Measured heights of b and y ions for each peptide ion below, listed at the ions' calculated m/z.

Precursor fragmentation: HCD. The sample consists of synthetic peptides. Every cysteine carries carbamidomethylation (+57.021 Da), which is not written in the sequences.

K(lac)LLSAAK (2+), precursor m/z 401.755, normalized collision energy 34
> 147.1128, 66 (y(1))
> 218.1499, 59 (y(2))
> 289.1870, 37 (y(3))
> 314.2074, 31 (b(2))
> 376.2191, 78 (y(4))
> 427.2915, 16 (b(3))
> 489.3031, 100 (y(5))
> 514.3235, 2 (b(4))
> 585.3607, 2 (b(5))
> 602.3872, 51 (y(6))

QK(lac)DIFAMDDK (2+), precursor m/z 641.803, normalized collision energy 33
> 147.1128, 45 (y(1))
> 262.1397, 96 (y(2))
> 329.1819, 15 (b(2))
> 377.1667, 58 (y(3))
> 444.2089, 12 (b(3))
> 508.2072, 57 (y(4))
> 557.2930, 3 (b(4))
> 579.2443, 77 (y(5))
> 704.3614, 2 (b(5))
> 726.3127, 100 (y(6))
> 775.3985, 4 (b(6))
> 839.3968, 30 (y(7))
> 954.4237, 87 (y(8))
> 1154.5398, 12 (y(9))

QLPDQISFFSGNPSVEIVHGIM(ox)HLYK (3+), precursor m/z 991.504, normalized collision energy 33
> 147.1128, 83 (y(1))
> 242.1499, 54 (b(2))
> 310.1761, 69 (y(2))
> 339.2027, 33 (b(3))
> 454.2296, 40 (b(4))
> 782.4043, 28 (b(7))
> 820.4386, 39 (y(6))
> 877.4600, 46 (y(7))
> 1014.5189, 47 (y(8))
> 1022.5197, 44 (y(18)^2)
> 1260.1412, 100 (y(22)^2)
> 1366.1810, 44 (y(24)^2)

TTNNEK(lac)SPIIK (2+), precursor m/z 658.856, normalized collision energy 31
> 147.1128, 100 (y(1))
> 203.1026, 67 (b(2))
> 260.1969, 58 (y(2))
> 317.1456, 3 (b(3))
> 373.2809, 5 (y(3))
> 379.2445, 2 (y(6)^2)
> 431.1885, 11 (b(4))
> 443.7658, 2 (y(7)^2)
> 470.3337, 97 (y(4))
> 529.2617, 20 (b(9)^2)
> 557.3657, 74 (y(5))
> 557.8088, 4 (y(9)^2)
> 560.2311, 29 (b(5))
> 608.3326, 3 (y(10)^2)
> 757.4818, 64 (y(6))
> 760.3472, 3 (b(6))
> 886.5244, 38 (y(7))
> 1000.5673, 50 (y(8))
> 1057.5160, 6 (b(9))
> 1114.6102, 47 (y(9))
> 1215.6580, 2 (y(10))

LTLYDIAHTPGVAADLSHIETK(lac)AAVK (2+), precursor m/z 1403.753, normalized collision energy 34
> 147.1128, 13 (y(1))
> 215.1390, 47 (b(2))
> 246.1812, 8 (y(2))
> 317.2183, 20 (y(3))
> 328.2231, 14 (b(3))
> 388.2554, 35 (y(4))
> 491.2864, 7 (b(4))
> 588.3715, 29 (y(5))
> 606.3134, 77 (b(5))
> 689.4192, 30 (y(6))
> 719.3974, 19 (b(6))
> 790.4345, 26 (b(7))
> 818.4618, 56 (y(7))
> 889.9860, 11 (y(17)^2)
> 927.4935, 56 (b(8))
> 931.5459, 24 (y(8))
> 938.4836, 14 (b(18)^2)
> 1028.5411, 100 (b(9))
> 1059.5470, 8 (b(20)^2)
> 1068.6047, 20 (y(9))
> 1155.6368, 17 (y(10))
> 1268.7208, 22 (y(11))
> 1281.6837, 25 (b(12))
> 1383.7478, 9 (y(12))
> 1423.7579, 9 (b(14))
> 1454.7849, 13 (y(13))
> 1525.8220, 16 (y(14))
> 1651.8690, 11 (b(16))
> 1778.9647, 49 (y(17))

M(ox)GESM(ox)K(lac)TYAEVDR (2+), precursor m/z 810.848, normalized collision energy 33
> 175.1190, 38 (y(1))
> 205.0641, 39 (b(2))
> 290.1459, 20 (y(2))
> 334.1067, 36 (b(3))
> 389.2143, 27 (y(3))
> 421.1388, 7 (b(4))
> 518.2569, 32 (y(4))
> 527.2642, 1 (y(8)^2)
> 568.1741, 3 (b(5))
> 589.2940, 47 (y(5))
> 600.7819, 3 (y(9)^2)
> 644.2979, 3 (y(10)^2)
> 752.3574, 72 (y(6))
> 768.2903, 2 (b(6))
> 853.4050, 100 (y(7))
> 869.3380, 2 (b(7))
> 1032.4012, 1 (b(8))
> 1053.5211, 70 (y(8))
> 1200.5565, 14 (y(9))
> 1287.5885, 29 (y(10))
> 1416.6311, 4 (y(11))
> 1473.6526, 4 (y(12))

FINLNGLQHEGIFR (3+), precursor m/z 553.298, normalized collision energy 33
> 175.1190, 46 (y(1))
> 261.1598, 53 (b(2))
> 322.1874, 22 (y(2))
> 375.2027, 29 (b(3))
> 379.7008, 17 (y(6)^2)
> 435.2714, 4 (y(3))
> 443.7301, 8 (y(7)^2)
> 492.2929, 60 (y(4))
> 500.2722, 13 (y(8)^2)
> 528.7829, 76 (y(9)^2)
> 621.3355, 50 (y(5))
> 742.3882, 8 (b(13)^2)
> 758.3944, 100 (y(6))
> 886.4530, 41 (y(7))
> 999.5370, 15 (y(8))
> 1056.5585, 27 (y(9))

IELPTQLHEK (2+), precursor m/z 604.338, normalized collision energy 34
> 147.1128, 11 (y(1))
> 243.1339, 100 (b(2))
> 276.1554, 5 (y(2))
> 356.2180, 3 (b(3))
> 378.2060, 1 (y(6)^2)
> 413.2143, 21 (y(3))
> 426.7323, 32 (y(7)^2)
> 483.2744, 7 (y(8)^2)
> 526.2984, 9 (y(4))
> 654.3569, 7 (y(5))
> 755.4046, 14 (y(6))
> 852.4574, 84 (y(7))
> 965.5414, 23 (y(8))
> 1094.5841, 5 (y(9))